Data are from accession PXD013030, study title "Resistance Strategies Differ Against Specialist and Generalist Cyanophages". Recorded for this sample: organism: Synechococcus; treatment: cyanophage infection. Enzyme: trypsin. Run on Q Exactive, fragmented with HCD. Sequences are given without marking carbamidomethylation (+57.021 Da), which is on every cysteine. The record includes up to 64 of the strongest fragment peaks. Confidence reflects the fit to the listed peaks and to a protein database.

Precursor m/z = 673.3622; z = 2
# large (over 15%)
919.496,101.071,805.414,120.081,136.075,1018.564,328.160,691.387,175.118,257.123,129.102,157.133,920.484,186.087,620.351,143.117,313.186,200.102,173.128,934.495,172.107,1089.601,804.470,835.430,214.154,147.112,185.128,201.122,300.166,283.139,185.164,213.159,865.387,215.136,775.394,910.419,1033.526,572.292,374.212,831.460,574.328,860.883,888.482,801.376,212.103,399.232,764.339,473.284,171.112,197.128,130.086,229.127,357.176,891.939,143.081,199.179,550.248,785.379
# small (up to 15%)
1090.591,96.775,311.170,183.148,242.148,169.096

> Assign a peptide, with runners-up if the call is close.
GGAAAVDLAFVAAGR
Match confidence: 0.99
Alternatives: none

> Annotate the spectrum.
| m/z | ion |
|---|---|
| 120.081 | imm. F |
| 175.118 | y1+ |
| 186.087 | b3+ |
| 200.102 | int(GAA) |
| 229.127 | a4+ |
| 242.148 | int(AAV) |
| 257.123 | b4+ |
| 300.166 | a5+ |
| 313.186 | int(AAAV) |
| 328.160 | b5+ |
| 357.176 | int(AAVD) |
| 374.212 | y4+ |
| 473.284 | y5+ |
| 620.351 | y6+ |
| 691.387 | y7+ |
| 804.470 | y8+ |
| 919.496 | y9+ |
| 1018.564 | y10+ |
| 1089.601 | y11+ |

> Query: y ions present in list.
y1, y4, y5, y6, y7, y8, y9, y10 and y11.